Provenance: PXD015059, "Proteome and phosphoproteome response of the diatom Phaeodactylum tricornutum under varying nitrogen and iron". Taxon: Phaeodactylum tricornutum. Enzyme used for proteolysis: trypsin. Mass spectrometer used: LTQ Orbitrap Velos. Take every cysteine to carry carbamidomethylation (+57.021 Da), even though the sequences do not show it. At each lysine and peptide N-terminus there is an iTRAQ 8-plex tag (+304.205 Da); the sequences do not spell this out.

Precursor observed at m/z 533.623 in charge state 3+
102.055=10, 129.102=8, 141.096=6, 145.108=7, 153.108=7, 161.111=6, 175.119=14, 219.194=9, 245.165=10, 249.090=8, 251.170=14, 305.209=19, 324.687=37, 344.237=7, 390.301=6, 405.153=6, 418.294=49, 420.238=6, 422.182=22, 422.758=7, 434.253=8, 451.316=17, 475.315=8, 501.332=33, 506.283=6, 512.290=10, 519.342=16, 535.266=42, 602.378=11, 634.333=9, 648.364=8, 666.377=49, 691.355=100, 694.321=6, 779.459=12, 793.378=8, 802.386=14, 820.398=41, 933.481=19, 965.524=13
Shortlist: {"ITM(+15.99)LEGVLCSR": "99%"}
Modifications: oxidation on M3; Formula: C60[13C]7H119N18[15N]O21S2; Cleavages seen: 9 of 10; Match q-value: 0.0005; From protein: phosphoglycerate dehydrogenase (PHATRDRAFT_45592, B7FY72); Location: 420-430; Species: Phaeodactylum tricornutum; Observed mass: 1597.847 Da; Order not shown by the fragments: C9-S10
Annotation:
y1 175.119
y3 422.182
y4 535.266
y5 634.333
y6 691.355
y7 820.398
y8 933.481
b1 418.294
b2 519.342
b3 666.377
b4 779.459
b6 965.524
y3-NH3 405.153
y7-H2O 802.386
b2-H2O 501.332
b3-CH4SO 602.378
b3-H2O 648.364
a1 390.301
parent-CH4SO^3+ 512.290
TM(+15.99) internal 249.090
imm. E 102.055